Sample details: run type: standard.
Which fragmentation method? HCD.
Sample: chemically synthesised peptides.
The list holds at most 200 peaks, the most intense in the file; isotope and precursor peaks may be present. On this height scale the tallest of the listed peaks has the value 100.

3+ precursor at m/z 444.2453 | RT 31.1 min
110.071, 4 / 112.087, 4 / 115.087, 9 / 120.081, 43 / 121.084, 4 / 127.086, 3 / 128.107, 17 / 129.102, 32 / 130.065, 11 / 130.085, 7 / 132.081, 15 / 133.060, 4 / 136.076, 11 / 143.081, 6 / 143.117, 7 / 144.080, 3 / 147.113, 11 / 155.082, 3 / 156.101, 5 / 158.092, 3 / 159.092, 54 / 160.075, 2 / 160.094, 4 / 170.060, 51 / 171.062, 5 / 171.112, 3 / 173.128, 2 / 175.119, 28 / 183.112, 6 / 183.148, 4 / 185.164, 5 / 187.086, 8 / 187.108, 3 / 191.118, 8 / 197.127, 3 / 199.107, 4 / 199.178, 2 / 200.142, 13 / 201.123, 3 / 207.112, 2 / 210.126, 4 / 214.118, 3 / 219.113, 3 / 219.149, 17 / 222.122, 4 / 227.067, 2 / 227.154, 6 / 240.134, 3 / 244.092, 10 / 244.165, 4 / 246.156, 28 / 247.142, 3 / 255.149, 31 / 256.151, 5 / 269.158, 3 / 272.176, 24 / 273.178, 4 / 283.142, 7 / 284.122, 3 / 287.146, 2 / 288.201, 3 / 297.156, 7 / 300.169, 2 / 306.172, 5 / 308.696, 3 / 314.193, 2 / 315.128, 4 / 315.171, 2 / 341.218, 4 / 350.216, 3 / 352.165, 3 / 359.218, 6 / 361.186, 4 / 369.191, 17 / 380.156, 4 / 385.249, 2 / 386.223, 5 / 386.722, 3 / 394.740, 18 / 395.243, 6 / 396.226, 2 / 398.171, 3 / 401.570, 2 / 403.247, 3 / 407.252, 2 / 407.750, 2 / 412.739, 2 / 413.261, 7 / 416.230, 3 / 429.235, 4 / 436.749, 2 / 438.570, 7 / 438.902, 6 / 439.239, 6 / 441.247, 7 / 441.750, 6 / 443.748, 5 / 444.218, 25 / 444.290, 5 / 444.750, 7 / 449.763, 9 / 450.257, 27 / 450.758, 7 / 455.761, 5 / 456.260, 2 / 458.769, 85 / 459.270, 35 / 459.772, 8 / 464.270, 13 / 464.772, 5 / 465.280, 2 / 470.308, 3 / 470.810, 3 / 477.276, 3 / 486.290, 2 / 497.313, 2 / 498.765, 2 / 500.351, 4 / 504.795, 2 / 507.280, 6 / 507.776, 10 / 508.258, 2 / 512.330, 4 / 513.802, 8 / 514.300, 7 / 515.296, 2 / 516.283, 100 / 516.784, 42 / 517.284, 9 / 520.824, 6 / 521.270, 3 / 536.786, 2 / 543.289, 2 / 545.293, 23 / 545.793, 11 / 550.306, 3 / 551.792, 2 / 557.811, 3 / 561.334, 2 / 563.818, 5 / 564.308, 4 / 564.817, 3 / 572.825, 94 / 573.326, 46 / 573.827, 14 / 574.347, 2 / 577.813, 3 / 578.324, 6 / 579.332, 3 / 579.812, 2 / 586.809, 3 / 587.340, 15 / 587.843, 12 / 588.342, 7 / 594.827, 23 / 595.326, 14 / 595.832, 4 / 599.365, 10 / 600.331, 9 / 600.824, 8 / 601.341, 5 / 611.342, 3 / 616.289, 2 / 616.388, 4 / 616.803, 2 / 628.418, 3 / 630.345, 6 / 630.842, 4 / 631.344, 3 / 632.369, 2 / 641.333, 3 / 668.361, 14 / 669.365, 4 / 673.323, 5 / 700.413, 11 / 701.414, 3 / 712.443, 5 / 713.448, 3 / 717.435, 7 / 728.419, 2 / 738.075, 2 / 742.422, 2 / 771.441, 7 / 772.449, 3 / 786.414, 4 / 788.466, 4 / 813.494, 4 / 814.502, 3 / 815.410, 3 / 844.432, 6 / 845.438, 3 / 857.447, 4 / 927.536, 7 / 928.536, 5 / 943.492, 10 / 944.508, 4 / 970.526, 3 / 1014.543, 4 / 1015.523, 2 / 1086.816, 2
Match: WLDQATSVVRR (confidence 99%)
PTMs: none
Calculated monoisotopic mass: 1329.7153 Da
What each peak is: 516.28 = y9^2; 572.83 = y10^2; 458.77 = y8^2; 159.09 = imm W; 573.33 = y10^2 iso1; 516.78 = y9^2 iso1; 459.27 = y8^2 iso1; 175.12 = y1; 450.26 = y8-NH3^2; 272.18 = a2; 394.74 = y7^2; 573.83 = y10^2 iso2; 700.41 = y6-NH3; 244.09 = internal DQ; 599.37 = y5-NH3; 449.76 = y8-H2O^2; 517.28 = y9^2 iso2; 459.77 = y8^2 iso2; 450.76 = y8-NH3^2 iso1; 413.26 = y3-NH3; 771.44 = y7-NH3; 438.57 = precursor-NH3^3; 717.44 = y6; 439.24 = precursor-NH3^3 iso2; 359.22 = y6^2; 438.90 = precursor-NH3^3 iso1; 395.24 = y7^2 iso1; 507.28 = y9-H2O^2; 563.82 = y10-H2O^2; 386.22 = y7-NH3^2; 616.39 = y5; 564.31 = y10-NH3^2; 512.33 = y4-NH3; 315.13 = internal DQA; 788.47 = y7; 273.18 = a2 iso1; 160.09 = imm W iso1; 112.09 = imm R-NH3; 701.41 = y6-NH3 iso1; 187.11 = internal SV; 350.22 = y6-H2O^2; 772.45 = y7-NH3 iso1; 308.70 = y5^2; 386.72 = y7-NH3^2 iso1; 158.09 = y1-NH3; 300.17 = b2; 314.19 = y2-NH3